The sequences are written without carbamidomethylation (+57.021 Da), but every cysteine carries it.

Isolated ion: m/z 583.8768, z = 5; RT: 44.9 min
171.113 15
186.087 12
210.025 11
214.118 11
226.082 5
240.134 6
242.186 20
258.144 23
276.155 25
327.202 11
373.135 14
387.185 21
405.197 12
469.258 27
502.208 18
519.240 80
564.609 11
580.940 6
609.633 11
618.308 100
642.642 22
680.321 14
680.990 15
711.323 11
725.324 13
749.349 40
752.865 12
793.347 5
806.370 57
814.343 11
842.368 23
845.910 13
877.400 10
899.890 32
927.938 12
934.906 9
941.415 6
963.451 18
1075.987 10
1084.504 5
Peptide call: LKGLATEGKDHCHGWYANAGMVNEEK (prob. 0.90)
Chemical formula: C125H191N37O40S2; Monoisotopic mass: 2914.3490 Da; Precursor error: -0.5 ppm; Explained intensity: 64%; Species: Salmo salar; Precursor neutral mass: 2914.348 Da; Order taken from the database: L1-K2, G3-G14, Y16-N18, E25-K26
Labelled peaks: 618.308 y5 | 519.240 y4 | 806.370 y7 | 749.349 y6 | 276.155 y2 | 258.144 y2-H2O | 387.185 y3-H2O | 242.186 b2 | 502.208 y4-NH3 | 171.113 int GL | 680.321 b18+++ | 373.135 int NEE | 845.910 b15++ | 752.865 b14++ | 405.197 y3 | 186.087 int AN | 214.118 int VN | 877.400 y8

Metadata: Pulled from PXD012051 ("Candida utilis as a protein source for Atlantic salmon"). The analysed material came from Salmo salar. Experimental condition: material: blood plasma. Digestion was done with trypsin. MS used: Q Exactive.